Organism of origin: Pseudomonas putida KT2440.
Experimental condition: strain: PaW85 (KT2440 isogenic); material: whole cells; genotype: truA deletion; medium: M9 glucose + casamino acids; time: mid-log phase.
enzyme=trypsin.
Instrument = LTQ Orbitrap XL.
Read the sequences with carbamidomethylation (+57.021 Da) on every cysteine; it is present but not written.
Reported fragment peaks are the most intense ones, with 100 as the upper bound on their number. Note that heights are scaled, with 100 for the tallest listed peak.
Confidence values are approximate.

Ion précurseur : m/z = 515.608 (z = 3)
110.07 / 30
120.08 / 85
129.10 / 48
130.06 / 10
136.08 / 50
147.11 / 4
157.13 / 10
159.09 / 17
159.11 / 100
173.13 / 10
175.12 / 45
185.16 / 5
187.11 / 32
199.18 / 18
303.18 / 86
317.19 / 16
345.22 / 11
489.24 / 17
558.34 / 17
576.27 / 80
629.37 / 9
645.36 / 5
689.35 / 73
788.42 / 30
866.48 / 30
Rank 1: SVSPSWLVLSADQR
Assignment confidence: very strong, 99%
Calculated mass: 1543.7995 Da
Matched intensity: 57%
Backbone bonds with an ion: 7 of 13
Protein: L-alpha-hydroxyglutaric acid gamma-lactonase (ppgL, Q88LB4)
Residues: 60-73
Organism: Pseudomonas putida
Precursor neutral mass: 1543.802 Da
Residues the ladder does not order: S1-V2, S3-L7, A11-D12
Assignments: 159.09 (imm W) | 159.11 (a2) | 175.12 (y1) | 187.11 (b2) | 303.18 (y2) | 489.24 (y4) | 576.27 (y5) | 689.35 (y6) | 788.42 (y7)